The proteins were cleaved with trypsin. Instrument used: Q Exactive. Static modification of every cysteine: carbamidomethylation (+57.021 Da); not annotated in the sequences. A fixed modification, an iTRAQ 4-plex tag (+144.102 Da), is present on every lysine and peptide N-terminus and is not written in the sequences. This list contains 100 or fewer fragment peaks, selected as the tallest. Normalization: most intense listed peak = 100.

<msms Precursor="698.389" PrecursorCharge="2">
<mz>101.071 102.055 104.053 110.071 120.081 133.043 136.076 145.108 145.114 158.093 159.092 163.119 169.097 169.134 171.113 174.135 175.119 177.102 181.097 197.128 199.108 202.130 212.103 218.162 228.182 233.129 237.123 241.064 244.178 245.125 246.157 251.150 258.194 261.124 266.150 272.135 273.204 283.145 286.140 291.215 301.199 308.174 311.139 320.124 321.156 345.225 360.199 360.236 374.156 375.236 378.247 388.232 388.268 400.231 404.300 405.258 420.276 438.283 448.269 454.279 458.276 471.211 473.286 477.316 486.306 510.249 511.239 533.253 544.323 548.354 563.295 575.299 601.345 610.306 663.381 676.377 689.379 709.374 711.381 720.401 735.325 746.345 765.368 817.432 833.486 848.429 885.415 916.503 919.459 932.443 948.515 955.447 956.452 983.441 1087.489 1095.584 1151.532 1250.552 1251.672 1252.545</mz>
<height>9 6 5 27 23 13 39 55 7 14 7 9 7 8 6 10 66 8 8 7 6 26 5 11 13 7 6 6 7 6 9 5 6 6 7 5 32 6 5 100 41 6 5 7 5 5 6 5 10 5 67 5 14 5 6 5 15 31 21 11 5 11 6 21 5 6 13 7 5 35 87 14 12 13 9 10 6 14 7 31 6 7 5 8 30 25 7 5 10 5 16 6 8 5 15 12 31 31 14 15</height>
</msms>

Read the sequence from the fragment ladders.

The neutral mass calculated from the precursor m/z 698.389 and charge 2+ is 1394.763 Da.

y series from the C-terminal end, starting value H2O + H+ (19.018):
y1 291.215: +272.197 = K(+144.10)
y2 378.247: +87.032 = S
y3 477.316: +99.069 = V
y4 548.354: +71.038 = A
y5 663.381: +115.027 = D
y6 720.401: +57.020 = G
y7 833.486: +113.085 = L/I
y8 948.515: +115.029 = D
y9 1095.584: +147.069 = F
MH+ exceeds the last y ion by 300.19, corresponding to a gap that could be R, or G + V, after taking off the terminal +144.10

b series, N-terminal residue first, counted from a proton (1.007):
b1 202.130: +201.123 = G with the terminal +144.10
b2 301.199: +99.069 = V
b3 448.269: +147.070 = F
b4 563.295: +115.026 = D
b5 676.377: +113.082 = L/I
b7 848.429: +172.052 = a gap that could be D + G
b8 919.459: +71.030 = A
MH+ minus water minus the last b ion: 458.30 = an unresolved gap

Result: GVFDLGDAVSK, 1394.765 Da (calculated). The mass differences alone cannot distinguish L from I.

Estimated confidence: almost certain, 99%
Identified fragments:
imm F 120.08
intact tag 145.11
internal-LG 171.11
a1 174.14
b1 202.13
a2 273.20
internal-DLG 286.14
y1 291.22
b2 301.20
y2-H2O 360.24
y2 378.25
a3 420.28
b3 448.27
y3 477.32
y4 548.35
b4 563.30
y5 663.38
b5 676.38
precursor-H2O++ 689.38
y6 720.40
y7 833.49
b7 848.43
b8 919.46
y8 948.52
y9 1095.58